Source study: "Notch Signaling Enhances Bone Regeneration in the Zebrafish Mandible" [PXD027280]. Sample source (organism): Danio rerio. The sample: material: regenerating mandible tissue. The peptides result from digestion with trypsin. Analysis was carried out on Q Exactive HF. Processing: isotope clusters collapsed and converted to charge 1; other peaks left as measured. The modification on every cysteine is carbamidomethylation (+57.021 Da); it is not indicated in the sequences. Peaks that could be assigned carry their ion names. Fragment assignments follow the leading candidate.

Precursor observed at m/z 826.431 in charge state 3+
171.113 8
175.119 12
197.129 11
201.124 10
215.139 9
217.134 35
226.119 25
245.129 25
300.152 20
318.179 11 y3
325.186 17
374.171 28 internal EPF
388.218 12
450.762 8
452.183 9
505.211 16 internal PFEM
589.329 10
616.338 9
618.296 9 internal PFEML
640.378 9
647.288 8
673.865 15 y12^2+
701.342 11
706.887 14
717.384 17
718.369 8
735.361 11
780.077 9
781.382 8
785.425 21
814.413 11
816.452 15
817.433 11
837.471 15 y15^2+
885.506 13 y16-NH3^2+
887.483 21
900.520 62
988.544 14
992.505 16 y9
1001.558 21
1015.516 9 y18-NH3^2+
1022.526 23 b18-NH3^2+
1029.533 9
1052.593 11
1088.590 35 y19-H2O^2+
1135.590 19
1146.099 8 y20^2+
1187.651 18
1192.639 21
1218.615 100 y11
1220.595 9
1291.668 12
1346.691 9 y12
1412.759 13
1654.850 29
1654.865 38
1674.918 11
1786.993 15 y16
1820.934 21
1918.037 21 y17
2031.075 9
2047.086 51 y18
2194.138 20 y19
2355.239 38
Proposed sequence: GEPFEMLTIIKPEGYQVQVNGK (confidence 0.90)
Mods: none
Chemical formula: C112H177N27O34S
Calculated monoisotopic mass: 2476.2672 Da
Matched intensity: 36%
From protein: Si:dkey-151j17.4 (lgals4, A0A0R4II06)
Species: Danio rerio